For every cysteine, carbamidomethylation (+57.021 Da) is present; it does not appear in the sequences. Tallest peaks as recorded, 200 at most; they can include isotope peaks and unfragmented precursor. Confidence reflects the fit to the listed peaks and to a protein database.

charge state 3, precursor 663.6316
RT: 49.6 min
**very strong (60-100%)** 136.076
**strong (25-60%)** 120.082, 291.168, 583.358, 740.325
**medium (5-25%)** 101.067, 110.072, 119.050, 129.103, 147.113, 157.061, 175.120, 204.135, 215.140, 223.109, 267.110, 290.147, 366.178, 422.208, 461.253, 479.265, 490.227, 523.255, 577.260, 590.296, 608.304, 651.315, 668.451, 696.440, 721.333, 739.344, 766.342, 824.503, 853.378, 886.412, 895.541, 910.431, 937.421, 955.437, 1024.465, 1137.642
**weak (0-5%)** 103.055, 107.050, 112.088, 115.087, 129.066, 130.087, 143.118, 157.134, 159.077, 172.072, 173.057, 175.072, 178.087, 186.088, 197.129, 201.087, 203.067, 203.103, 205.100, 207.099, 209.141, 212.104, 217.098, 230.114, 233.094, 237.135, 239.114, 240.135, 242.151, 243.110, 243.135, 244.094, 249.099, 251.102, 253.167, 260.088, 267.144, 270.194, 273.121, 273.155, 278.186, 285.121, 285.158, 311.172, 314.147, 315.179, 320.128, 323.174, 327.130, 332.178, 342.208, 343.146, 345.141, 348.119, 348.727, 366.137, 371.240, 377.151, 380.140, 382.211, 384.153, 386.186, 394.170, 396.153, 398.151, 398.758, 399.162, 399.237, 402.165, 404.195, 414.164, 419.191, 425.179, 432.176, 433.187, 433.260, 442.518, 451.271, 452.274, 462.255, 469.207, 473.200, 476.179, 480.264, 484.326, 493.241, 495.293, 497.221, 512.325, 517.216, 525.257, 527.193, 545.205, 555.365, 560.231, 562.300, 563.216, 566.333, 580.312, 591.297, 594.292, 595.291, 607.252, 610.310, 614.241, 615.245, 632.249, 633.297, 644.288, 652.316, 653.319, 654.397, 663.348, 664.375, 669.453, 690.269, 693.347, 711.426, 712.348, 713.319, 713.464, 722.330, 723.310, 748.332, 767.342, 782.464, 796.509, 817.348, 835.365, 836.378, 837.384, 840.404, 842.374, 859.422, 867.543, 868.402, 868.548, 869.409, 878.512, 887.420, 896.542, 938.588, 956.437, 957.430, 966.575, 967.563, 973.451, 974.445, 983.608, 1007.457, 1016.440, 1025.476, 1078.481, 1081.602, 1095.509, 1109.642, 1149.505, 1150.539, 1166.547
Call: EIVHEMFSYSDGATMSGK 99%
PTMs: none
Elemental formula: C85H129N21O30S2
Mass error: +3.7 ppm
Share of listed intensity explained: 58%
Bond coverage: 15 of 17
Source protein: Tyrosine phenol-lyase (tpl, A0A0B7GY79)
Residues: 245-262
Neutral mass: 1987.873 Da
Residues the ladder does not order: E1-I2, V3-H4
Explained peaks: 110.072 [immonium H] | 120.082 [immonium F] | 129.066 [int. GA] | 129.103 [y1-H2O] | 130.087 [y1-NH3] | 136.076 [immonium Y] | 147.113 [y1] | 173.057 [int. DG] | 175.072 [int. SD-CO] | 203.067 [int. SD] | 204.135 [y2] | 205.100 [int. TM-CO] | 209.141 [int. VH-CO] | 212.104 [int. GAT-H2O] | 215.140 [a2] | 223.109 [int. SY-CO] | 230.114 [int. GAT] | 233.094 [int. TM] | 237.135 [int. VH] | 239.114 [int. HE-CO] | 240.135 [b4++] | 243.135 [b2] | 244.094 [int. DGA] | 249.099 [int. HE-H2O] | 251.102 [int. SY] | 260.088 [int. SDG] | 267.110 [int. HE] | 273.155 [y3-H2O] | 291.168 [y3] | 320.128 [int. TMS] | 345.141 [int. DGAT] | 366.178 [int. VHE] | 377.151 [int. TMSG] | 380.140 [int. HEM-H2O] | 398.151 [int. HEM] | 404.195 [y4-H2O] | 422.208 [y4] | 451.271 [a4] | 452.274 [a4 M+1] | 461.253 [b4-H2O] | 462.255 [b4-H2O M+1] | 479.265 [b4] | 480.264 [b4 M+1] | 497.221 [int. VHEM] | 523.255 [y5] | 577.260 [y6-NH3] | 580.312 [a5] | 590.296 [b5-H2O] | 591.297 [b5-H2O M+1] | 594.292 [y6] | 595.291 [y6 M+1] | 608.304 [b5] | 633.297 [y7-H2O] | 651.315 [y7] | 652.316 [y7 M+1] | 653.319 [y7 M+2] | 721.333 [b6-H2O] | 722.330 [b6-H2O M+1] | 739.344 [b6] | 748.332 [y8-H2O] | 766.342 [y8] | 767.342 [y8 M+1] | 835.365 [y9-H2O] | 853.378 [y9] | 868.402 [b7-H2O] | 869.409 [b7-H2O M+1] | 886.412 [b7] | 887.420 [b7 M+1] | 955.437 [b8-H2O] | 956.437 [b8-H2O M+1] | 973.451 [b8] | 1016.440 [y10]
Another precursor seems to contribute: LRELAIQAANGIYSAEDR [z=3] - 175.120 [y1] | 270.194 [b2] | 290.147 [y2] | 399.237 [b3] | 419.191 [y3] | 490.227 [y4] | 583.358 [b5] | 696.440 [b6] | 740.325 [y6] | 824.503 [b7] | 895.541 [b8] | 910.431 [y8] | 966.575 [b9] | 1095.509 [y10] | 1137.642 [b11] | 1166.547 [y11]

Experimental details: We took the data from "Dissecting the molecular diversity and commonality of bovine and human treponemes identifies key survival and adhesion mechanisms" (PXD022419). The sample: material: cell pellet. The digestion used trypsin. Spectra from Q Exactive.